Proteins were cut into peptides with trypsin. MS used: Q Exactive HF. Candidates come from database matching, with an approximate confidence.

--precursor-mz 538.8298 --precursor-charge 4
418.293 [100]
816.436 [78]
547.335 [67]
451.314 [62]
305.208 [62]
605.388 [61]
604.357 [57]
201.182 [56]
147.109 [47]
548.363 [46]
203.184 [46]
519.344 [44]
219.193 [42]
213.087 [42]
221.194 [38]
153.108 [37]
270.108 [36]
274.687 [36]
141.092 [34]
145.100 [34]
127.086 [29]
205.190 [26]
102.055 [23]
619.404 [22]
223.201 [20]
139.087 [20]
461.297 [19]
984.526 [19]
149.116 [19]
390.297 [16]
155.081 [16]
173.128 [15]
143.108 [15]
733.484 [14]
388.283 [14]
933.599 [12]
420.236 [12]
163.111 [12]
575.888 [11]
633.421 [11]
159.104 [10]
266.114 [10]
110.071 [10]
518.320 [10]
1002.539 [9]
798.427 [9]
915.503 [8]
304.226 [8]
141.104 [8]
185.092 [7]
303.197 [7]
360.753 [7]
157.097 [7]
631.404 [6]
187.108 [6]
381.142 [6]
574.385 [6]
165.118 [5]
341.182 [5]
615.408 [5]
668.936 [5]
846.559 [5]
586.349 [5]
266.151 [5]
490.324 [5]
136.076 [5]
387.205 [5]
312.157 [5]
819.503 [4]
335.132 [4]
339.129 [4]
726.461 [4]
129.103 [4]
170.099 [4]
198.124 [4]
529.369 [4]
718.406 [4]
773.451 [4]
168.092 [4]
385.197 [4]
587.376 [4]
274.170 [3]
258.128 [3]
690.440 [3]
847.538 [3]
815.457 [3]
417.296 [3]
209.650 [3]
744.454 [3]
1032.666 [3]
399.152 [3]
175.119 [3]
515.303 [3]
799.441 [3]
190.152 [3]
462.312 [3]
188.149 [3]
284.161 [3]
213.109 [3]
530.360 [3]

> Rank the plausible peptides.
[iTRAQ8plex]-LEGPDVSLK[iTRAQ8plex]GPK[iTRAQ8plex], firm

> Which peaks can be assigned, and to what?
102.055 [Imm-E], 127.086 [internal GP-CO], 155.081 [internal GP], 185.092 [internal PD-CO], 187.108 [internal VS], 213.087 [internal PD], 270.108 [internal GPD], 274.687 [y2^2+], 303.197 [y3^2+], 305.208 [tag ion], 390.297 [a1], 418.293 [b1], 451.314 [y1], 490.324 [internal K[iTRAQ8plex]G], 519.344 [y4^2+], 530.360 [y2-H2O], 547.335 [b2], 548.363 [y2], 575.888 [y5^2+], 586.349 [b3-H2O], 587.376 [y3-H2O], 604.357 [b3], 605.388 [y3], 615.408 [internal SLK[iTRAQ8plex]-H2O], 619.404 [y6^2+], 633.421 [internal SLK[iTRAQ8plex]], 668.936 [y7^2+], 690.440 [internal SLK[iTRAQ8plex]G], 726.461 [y8^2+], 798.427 [b5-H2O], 816.436 [b5], 915.503 [b6], 984.526 [b7-H2O], 1002.539 [b7]

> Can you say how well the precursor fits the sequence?
The computed m/z is 538.8331; the error is therefore -6.0 ppm.

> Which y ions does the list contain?
y1, y2, y3, y4, y5, y6, y7 and y8.